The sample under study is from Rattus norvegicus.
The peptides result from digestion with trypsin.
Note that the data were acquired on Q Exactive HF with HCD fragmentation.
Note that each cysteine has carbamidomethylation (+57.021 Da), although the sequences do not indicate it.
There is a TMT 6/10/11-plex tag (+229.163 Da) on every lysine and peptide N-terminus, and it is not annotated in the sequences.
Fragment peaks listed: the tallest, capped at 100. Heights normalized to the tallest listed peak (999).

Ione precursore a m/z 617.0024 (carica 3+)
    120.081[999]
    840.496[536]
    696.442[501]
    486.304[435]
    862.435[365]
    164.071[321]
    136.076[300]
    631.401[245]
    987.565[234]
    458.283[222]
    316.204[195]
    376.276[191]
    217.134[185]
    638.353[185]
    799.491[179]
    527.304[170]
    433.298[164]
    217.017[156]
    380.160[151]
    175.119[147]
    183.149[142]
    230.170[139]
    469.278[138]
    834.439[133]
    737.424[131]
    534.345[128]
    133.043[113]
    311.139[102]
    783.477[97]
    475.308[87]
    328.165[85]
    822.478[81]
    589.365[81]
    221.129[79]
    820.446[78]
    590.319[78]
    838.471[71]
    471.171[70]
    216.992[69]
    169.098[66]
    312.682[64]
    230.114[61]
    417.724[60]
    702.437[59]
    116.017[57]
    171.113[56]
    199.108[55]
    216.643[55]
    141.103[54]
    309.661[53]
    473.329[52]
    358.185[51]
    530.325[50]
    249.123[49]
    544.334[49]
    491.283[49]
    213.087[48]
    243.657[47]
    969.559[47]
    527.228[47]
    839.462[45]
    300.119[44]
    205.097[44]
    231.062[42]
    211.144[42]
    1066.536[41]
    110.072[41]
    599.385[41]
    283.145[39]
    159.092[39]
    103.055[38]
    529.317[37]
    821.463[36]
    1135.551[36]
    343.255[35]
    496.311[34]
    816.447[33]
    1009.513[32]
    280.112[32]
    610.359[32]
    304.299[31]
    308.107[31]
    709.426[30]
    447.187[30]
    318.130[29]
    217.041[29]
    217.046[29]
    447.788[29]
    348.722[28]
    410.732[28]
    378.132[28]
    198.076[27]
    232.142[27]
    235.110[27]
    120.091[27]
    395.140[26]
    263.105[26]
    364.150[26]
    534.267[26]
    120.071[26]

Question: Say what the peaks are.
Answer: 175.119 y1 +R, 486.304 y4 +PTL, 243.657 y4 2+, 599.385 y5 +I, 696.442 y6 +P, 348.722 y6 2+, 783.477 y7 +S, 840.496 y8 +G, 987.565 y9 +F, 343.255 b1 +L, 458.283 b2 +D, 862.435 b5 +CPF, 1009.513 b6 +F, 469.278 y4-NH3, 822.478 y8-H2O, 969.559 y9-H2O, 1135.551 b8-H2O, 590.319 a3, 834.439 a5, 171.113 int PT-CO, 183.149 int PI-CO, 199.108 int PT, 205.097 int FG, 211.144 int PI, 120.081 immonium F, 133.043 immonium C(cam), 230.170 cleaved tag

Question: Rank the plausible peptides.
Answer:
* LDCPFFGSPIPTLR 99%

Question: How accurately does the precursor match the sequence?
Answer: The theoretical m/z is 617.0008, which gives an error of +2.5 ppm.

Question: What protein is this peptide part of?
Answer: Neurofascin (Nfasc, P97685), residues 450 to 463.